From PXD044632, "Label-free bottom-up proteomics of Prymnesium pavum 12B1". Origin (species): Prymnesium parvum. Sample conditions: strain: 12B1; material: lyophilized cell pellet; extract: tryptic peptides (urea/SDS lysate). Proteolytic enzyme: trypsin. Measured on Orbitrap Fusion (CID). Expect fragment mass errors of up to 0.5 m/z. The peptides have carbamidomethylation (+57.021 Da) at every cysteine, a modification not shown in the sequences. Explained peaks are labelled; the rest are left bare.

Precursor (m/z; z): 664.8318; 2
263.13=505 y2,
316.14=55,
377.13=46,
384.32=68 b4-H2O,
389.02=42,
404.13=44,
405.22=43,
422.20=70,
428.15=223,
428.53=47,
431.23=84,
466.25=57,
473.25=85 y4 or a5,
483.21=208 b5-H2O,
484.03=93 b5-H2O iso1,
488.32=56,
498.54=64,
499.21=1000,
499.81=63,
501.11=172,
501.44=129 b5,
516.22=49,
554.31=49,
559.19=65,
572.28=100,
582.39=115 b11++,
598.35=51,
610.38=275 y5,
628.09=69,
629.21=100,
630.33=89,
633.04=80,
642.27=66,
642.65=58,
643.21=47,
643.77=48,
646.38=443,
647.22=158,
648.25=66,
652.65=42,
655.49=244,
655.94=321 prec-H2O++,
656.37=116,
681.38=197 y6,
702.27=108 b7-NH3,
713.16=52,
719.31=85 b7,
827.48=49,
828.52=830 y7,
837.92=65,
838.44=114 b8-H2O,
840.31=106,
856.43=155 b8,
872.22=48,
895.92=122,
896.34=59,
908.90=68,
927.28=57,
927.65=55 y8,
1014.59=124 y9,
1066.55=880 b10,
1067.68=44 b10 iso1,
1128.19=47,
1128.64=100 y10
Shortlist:
1. AENSVFAHPLPF: 0.99
Calculated monoisotopic mass: 1327.6561 Da | Error: -5.3 ppm | Intensity explained: 49% | Bonds covered: 9 of 11 | Protein match: aspartate-semialdehyde dehydrogenase (AB1Y20_021501, A0AB34JIF0) | Taxon: Prymnesium parvum | Residues whose order the peaks leave open: A1-E2, P9-L10